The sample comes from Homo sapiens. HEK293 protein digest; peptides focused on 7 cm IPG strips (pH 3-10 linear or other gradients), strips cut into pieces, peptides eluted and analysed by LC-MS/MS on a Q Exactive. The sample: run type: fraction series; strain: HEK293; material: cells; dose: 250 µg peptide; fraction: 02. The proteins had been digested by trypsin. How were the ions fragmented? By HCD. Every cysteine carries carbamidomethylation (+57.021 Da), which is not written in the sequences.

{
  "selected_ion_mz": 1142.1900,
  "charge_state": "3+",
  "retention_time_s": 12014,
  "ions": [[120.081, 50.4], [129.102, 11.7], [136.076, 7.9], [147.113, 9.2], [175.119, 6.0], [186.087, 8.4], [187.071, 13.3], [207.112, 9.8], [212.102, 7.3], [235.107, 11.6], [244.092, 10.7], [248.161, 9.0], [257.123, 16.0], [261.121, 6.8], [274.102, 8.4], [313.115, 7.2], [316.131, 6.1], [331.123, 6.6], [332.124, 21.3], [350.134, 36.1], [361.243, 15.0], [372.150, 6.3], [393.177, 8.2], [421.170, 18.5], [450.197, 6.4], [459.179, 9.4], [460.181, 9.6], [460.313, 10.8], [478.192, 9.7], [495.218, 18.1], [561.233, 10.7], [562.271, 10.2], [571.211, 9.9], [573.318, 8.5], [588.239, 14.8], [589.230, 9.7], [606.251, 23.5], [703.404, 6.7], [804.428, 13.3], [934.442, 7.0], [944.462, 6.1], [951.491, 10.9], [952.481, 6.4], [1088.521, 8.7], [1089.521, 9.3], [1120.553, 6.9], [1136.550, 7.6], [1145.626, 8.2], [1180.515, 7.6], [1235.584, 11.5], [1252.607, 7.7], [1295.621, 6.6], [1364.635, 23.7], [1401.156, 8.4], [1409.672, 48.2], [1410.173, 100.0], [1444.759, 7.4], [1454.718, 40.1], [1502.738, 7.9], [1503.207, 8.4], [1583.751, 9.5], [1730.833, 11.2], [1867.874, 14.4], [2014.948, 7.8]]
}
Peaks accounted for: y(23)^2+ isotope at 1410.173; imm(F) at 120.081; y(23)^2+ at 1409.672; y(12) at 1454.718; b(3) at 350.134; b(6) at 606.251; b(3)-18 at 332.124; b(4) at 421.170; internal AGQ at 257.123; y(3) at 361.243; b(6)-18 at 588.239; y(15) at 1867.874; internal DA at 187.071; y(1)-18 at 129.102; b(2) at 235.107; y(14) at 1730.833; y(4) at 460.313; internal NE at 244.092; internal PMSFV at 562.271; a(2) at 207.112; b(6)-17 at 589.230; b(5) at 478.192; b(5)-18 at 460.181; y(13) at 1583.751; y(1) at 147.113; y(2) at 248.161; internal GQ at 186.087; internal SDA at 274.102; y(23)-17^2+ at 1401.156; a(4) at 393.177; imm(Y) at 136.076; y(16) at 2014.948; internal PN at 212.102; y(15)^2+ at 934.442; y(6) at 703.404; internal SDAG at 331.123; y(21)^2+ at 1295.621; a(5) at 450.197; internal DAGQ at 372.150; internal PMS at 316.131
Top hit: FSDAGQPMSFVLEFHFEPNEYFTNEVLTK picked at isotope +1 (probable, 90%)
Modifications: none; Elemental formula: C159H223N35O48S; Calculated monoisotopic mass: 3422.5805 Da; Share of listed intensity explained: 74%; Protein match: Nucleosome assembly protein 1-like 1 (NAP1L1, P55209)